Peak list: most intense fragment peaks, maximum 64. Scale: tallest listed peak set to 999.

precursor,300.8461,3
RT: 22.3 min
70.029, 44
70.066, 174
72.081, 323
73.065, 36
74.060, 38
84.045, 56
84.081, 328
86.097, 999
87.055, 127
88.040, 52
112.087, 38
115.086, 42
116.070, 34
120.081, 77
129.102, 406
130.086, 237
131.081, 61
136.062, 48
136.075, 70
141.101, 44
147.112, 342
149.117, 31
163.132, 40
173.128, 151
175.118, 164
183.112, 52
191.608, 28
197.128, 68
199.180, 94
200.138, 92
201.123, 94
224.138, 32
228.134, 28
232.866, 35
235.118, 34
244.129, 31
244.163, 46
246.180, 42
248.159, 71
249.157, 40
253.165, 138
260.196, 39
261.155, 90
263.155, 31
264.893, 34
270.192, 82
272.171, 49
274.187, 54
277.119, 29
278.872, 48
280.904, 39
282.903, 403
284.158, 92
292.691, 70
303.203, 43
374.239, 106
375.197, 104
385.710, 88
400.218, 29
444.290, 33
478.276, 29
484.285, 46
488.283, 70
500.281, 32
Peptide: LRVDNGVK (98%)
Precursor mass error: -2.7 ppm
Share of listed intensity explained: 51%
Cleavages seen: 5 of 7
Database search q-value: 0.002
Protein's organism: Saccharomyces cerevisiae
Interpreted peaks: y1 +K (147.112), y1++ (74.060), y2 +V (246.180), y3 +G (303.203), b2 +LR (270.192), b4 +VD (484.285), y1-H2O (129.102), y1-NH3 (130.086), y4-NH3 (400.218), y7-NH3++ (385.710), b2-NH3 (253.165), Imm-V (72.081), Imm-K-NH3 (84.081), Imm-L/I (86.097), Imm-N (87.055), Imm-D (88.040), Imm-R-NH3 (112.087)

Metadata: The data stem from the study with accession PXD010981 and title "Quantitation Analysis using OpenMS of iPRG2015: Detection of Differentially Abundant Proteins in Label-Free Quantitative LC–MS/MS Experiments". The sample was taken from Saccharomyces cerevisiae. Enzyme: trypsin. Mass spectrometer: Q Exactive. Fragmentation method: HCD.